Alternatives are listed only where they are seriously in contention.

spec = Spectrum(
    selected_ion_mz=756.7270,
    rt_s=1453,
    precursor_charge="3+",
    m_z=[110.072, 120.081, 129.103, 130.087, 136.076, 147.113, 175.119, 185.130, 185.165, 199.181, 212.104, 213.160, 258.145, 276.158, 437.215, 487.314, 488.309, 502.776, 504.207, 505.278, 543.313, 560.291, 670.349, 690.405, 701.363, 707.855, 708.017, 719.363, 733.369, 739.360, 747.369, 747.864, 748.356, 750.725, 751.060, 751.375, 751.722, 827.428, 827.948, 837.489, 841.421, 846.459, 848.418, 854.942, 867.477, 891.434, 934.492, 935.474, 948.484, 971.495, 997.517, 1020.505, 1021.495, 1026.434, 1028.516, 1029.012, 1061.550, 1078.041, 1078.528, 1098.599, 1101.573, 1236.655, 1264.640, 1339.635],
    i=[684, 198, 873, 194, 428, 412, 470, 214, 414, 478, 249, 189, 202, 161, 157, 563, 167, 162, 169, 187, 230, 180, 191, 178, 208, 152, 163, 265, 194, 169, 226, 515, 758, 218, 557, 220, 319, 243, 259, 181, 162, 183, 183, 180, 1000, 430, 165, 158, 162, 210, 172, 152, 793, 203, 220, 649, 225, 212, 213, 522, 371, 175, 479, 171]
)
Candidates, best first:
#1 RYNGIEASPLYHPPLHFEK (confidence 90%)
Modifications: none
Precursor mass error: +4.6 ppm
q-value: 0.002
Protein match: Glycosyl transferase, family 1 (DEACI_0195, A0A8S0W677)
Residues: 150-168
Organism: Acididesulfobacillus acetoxydans
Precursor neutral mass: 2267.159 Da
Order not shown by the fragments: R1-E6, A7-S8, P9-L10, P13-L15, H16-F17
Peak identities:
  110.072 immonium H
  120.081 immonium F
  129.103 y1-H2O+
  130.087 y1-NH3+
  136.076 immonium Y
  147.113 y1+
  258.145 y2-H2O+
  276.158 y2+
  437.215 b8-H2O++
  502.776 y8++
  560.291 y4+
  701.363 b12++
  733.369 b6+
  750.725 p-H2O+++
  751.060 p-NH3+++
  854.942 b15++
  867.477 y7+
  891.434 b8+
  1061.550 b18++
  1101.573 b10+
  1264.640 b11+

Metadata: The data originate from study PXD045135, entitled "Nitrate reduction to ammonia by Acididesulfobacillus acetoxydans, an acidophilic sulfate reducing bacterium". The sample is from Acididesulfobacillus acetoxydans. The sample: strain: DSM 29876; material: cells; medium: anoxic basal medium with glycerol and yeast extract; time: mid-exponential phase; treatment: nitrate as electron acceptor (20 mM nitrate). The digesting enzyme was trypsin. How were the spectra acquired? On Orbitrap Exploris 480, using HCD.